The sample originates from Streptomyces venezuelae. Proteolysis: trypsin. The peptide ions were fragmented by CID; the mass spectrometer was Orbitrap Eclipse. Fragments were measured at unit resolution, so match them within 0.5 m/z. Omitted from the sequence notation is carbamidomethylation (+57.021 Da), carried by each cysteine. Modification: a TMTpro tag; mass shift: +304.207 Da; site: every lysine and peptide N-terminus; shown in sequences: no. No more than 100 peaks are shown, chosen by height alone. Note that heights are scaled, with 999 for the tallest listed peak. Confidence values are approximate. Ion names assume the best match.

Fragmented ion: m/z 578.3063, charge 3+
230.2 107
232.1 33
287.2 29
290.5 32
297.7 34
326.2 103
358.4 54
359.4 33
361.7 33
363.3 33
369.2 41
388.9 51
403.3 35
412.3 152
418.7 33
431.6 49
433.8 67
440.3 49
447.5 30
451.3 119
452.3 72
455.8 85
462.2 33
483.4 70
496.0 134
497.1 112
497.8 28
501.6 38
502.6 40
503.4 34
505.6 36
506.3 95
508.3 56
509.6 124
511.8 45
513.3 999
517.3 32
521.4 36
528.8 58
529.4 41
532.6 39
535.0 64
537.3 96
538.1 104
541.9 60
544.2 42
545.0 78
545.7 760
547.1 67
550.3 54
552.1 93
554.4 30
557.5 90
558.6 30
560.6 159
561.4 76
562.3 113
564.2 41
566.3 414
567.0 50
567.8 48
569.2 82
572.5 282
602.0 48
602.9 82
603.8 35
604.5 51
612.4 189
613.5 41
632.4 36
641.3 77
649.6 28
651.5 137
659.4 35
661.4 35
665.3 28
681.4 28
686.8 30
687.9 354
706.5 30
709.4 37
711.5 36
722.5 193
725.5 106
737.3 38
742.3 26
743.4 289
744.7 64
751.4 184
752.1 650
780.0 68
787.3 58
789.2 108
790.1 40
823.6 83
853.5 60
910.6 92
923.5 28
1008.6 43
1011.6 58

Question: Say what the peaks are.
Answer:
232.1  y2
369.2  y3
455.8  y8²⁺
483.4  y4
496.0  b7-H2O²⁺
506.3  y9²⁺
562.3  b2-H2O
572.5  precursor-H2O³⁺
612.4  y5
613.5  y5+i
651.5  b3
722.5  b4
725.5  y6
751.4  b11²⁺
823.6  b5
853.5  y7
910.6  y8
1008.6  b7
1011.6  y9

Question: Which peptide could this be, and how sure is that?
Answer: FQAATGQLENHGR
Estimated confidence: 99%

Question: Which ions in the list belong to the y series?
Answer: y2, y3, y4, y5, y6, y7, y8 and y9.